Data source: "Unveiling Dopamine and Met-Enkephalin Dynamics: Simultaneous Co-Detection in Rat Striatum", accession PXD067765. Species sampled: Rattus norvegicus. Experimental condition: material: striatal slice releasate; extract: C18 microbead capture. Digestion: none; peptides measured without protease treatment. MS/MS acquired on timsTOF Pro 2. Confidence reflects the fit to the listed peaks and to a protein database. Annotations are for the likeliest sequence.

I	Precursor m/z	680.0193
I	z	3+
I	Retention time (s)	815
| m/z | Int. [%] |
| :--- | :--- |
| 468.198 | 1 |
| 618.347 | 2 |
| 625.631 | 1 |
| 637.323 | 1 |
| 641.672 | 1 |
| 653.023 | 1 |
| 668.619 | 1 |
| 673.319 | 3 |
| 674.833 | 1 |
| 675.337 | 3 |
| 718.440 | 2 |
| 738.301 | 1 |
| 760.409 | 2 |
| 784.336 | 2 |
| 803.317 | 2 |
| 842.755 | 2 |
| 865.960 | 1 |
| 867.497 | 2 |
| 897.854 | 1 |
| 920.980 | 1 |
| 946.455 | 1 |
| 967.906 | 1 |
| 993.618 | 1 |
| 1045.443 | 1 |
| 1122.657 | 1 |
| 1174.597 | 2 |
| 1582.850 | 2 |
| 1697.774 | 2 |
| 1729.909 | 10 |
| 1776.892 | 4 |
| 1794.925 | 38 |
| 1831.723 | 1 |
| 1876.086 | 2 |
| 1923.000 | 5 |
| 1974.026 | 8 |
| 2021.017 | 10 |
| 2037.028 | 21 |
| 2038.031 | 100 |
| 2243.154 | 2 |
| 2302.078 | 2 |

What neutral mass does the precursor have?
That works out to 2037.036 Da: (m/z − 1.00728) × 3.

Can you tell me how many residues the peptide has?
It has 17 residues.

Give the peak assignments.
618.347: y10^2
641.672: y16^3
718.440: y6
803.317: b7
946.455: b16^2
993.618: y8
1045.443: b9
1122.657: y9
1582.850: y13
1776.892: y15-H2O
1794.925: y15
1923.000: y16
2038.031: precursor

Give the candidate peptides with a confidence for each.
1. DKPDM[Oxidation]AEIEKFDKSKLK (99%)